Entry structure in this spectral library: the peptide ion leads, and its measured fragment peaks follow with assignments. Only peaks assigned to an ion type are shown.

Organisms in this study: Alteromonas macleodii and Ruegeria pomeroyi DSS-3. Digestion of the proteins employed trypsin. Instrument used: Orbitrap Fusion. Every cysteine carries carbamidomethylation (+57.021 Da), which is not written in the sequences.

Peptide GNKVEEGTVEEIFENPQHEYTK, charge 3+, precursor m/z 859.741
248.1605 16 y2
272.1711 100 a3
282.1548 11 b3-H2O
283.1380 16 b3-NH3
300.1610 15 b3
381.2224 12 b4-H2O
399.2328 31 b4
528.2741 13 b5
540.2589 10 y4
657.3187 9 b6
677.3205 16 y5
902.4330 55 y7
998.4796 9 y8-H2O
1016.4786 24 y8
1019.4907 20 b18++
1145.5204 14 y9
1172.5406 20 b11
1285.6276 11 b12
1292.5894 27 y10
1293.5996 31 y10 iso1
1405.6740 9 y11
Confidence in the match: high

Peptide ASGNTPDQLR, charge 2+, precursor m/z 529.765
159.0764 13 b2
172.0714 6 internal-GN
175.1189 16 y1
198.0871 10 b3-H2O
216.0977 6 b3
255.1088 3 internal-GNT-H2O
259.1012 6 internal-SGN
273.1194 6 internal-GNT
288.2032 7 y2
314.6740 13 y5++
330.1405 4 b4
341.1446 5 internal-PDQ
356.1929 10 y6-H2O++
360.1510 4 internal-SGNT
413.7097 8 y7-NH3++
416.2612 24 y3
431.1881 4 b5
441.7238 4 y8-H2O++
442.2214 5 y8-NH3++
485.2413 4 y9-H2O++
485.7362 7 y9-NH3++
611.3169 4 y5-NH3
628.3409 100 y5
711.3784 3 y6-H2O
729.3887 18 y6
826.4073 4 y7-NH3
843.4301 7 y7
882.4415 3 y8-H2O
883.4292 8 y8-NH3
900.4527 21 y8
Confidence in the match: high

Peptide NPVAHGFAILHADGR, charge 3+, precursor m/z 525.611
158.0922 9 y1-NH3
169.1334 17 internal-PV-CO
175.1188 27 y1
181.1085 10 internal-AH-CO
184.1077 10 a2
195.0749 10 b2-NH3
195.0875 14 internal-HG
197.1284 16 internal-PV
205.0973 7 internal-GF
209.1030 35 internal-AH
212.1027 18 b2
232.1400 100 y2
251.1501 8 internal-LH
266.1245 11 internal-AHG
276.1334 14 internal-GFA
278.1355 41 y5++
293.1603 12 b3-H2O
294.1442 30 b3-NH3
311.1706 24 b3
334.6764 9 y6++
342.1557 7 internal-HGF
347.1662 16 y3
365.1821 9 b4-NH3
382.2076 7 b4
413.1898 11 internal-AHGF
418.2033 52 y4
487.5941 15 y14+++
528.7816 15 y10++
555.2623 83 y5
597.3116 32 y11++
632.8296 22 y12++
668.3454 47 y6
723.3568 8 b7
781.4313 13 y7
794.3897 20 b8
852.4656 24 y8
999.5361 13 y9
1056.5527 33 y10
Confidence in the match: high

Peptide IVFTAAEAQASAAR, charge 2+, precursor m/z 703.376
155.0811 6 internal-TA-H2O
158.0923 4 y1-NH3
173.0918 7 internal-TA
175.1188 25 y1
183.0760 4 internal-AE-H2O
185.1645 83 a2
200.1027 5 internal-AQ
201.0870 7 internal-AE
213.1593 72 b2
219.1482 5 internal-VF-CO
221.1281 16 internal-FT-CO
231.1125 22 internal-FT-H2O
244.1284 7 internal-TAA
246.1555 7 y2
247.1428 5 internal-VF
249.1225 16 internal-FT
272.1242 6 internal-AAE
302.1494 24 internal-FTA-H2O
317.1930 10 y3
320.1602 8 internal-FTA
330.1793 10 internal-VFT-H2O
348.1905 6 internal-VFT
360.2273 8 b3
391.1972 8 internal-FTAA
404.2247 17 y4
419.2294 4 internal-VFTA
443.2656 7 b4-H2O
461.2733 6 b4
475.2621 22 y5
514.3033 6 b5-H2O
586.2935 5 y6-NH3
588.2934 8 y12-H2O++
603.3205 30 y6
674.3563 60 y7
732.3889 14 b7
803.3985 62 y8
874.4362 100 y9
945.4724 75 y10
1046.5203 64 y11
1175.5754 9 y12-H2O
1193.5879 74 y12
1292.6494 6 y13
Confidence in the match: high

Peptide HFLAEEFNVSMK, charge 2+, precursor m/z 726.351
169.0951 3 internal-VS-H2O
173.0925 4 internal-AE-CO
185.1279 3 internal-LA
187.1057 3 internal-VS
201.0865 11 internal-AE
214.1183 3 internal-NV
233.1656 4 internal-FL-CO
257.1391 98 a2
261.1597 4 internal-FL
262.1176 5 internal-FN
278.1534 16 y2
285.1336 100 b2
365.1845 29 y3
380.2072 46 b3-H2O
398.2172 14 b3
464.2516 7 y4
578.2908 14 y5
598.2997 13 b5
874.4066 13 b7
988.4578 5 b8
1054.4751 11 y9
1167.5631 28 y10
1314.6312 19 y11
Confidence in the match: high